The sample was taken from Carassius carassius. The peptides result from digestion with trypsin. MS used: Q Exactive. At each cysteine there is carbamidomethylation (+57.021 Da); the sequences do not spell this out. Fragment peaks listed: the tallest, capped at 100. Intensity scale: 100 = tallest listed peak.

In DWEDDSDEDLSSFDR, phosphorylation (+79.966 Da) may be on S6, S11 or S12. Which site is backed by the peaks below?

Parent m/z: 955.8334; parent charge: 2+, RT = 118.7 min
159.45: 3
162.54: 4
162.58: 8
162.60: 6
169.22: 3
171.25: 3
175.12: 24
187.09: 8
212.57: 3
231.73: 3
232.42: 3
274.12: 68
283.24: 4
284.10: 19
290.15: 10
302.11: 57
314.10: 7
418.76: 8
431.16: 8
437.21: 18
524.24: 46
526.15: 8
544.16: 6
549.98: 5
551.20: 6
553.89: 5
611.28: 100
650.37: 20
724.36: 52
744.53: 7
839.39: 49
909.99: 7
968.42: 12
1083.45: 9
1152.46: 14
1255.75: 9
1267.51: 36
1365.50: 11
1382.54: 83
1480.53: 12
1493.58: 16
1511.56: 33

What is seen for y5 at 611.28, y6 at 724.36 and y7 at 839.39 fits S6 and does not fit S11. Ion evidence (y5 at 611.28, y6 at 724.36 and y7 at 839.39) fits S6, not S12. Site = S6; peptide = DWEDDS(+79.97)DEDLSSFDR.

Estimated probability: 0.99
Fragment assignments: 175.12 -> y1, 290.15 -> y2, 437.21 -> y3, 524.24 -> y4, 611.28 -> y5, 724.36 -> y6, 839.39 -> y7, 968.42 -> y8, 1083.45 -> y9, 1365.50 -> y11, 1480.53 -> y12, 302.11 -> b2, 431.16 -> b3, 1152.46 -> y10-H3PO4, 1267.51 -> y11-H3PO4, 1382.54 -> y12-H3PO4, 1511.56 -> y13-H3PO4, 284.10 -> b2-H2O, 274.12 -> a2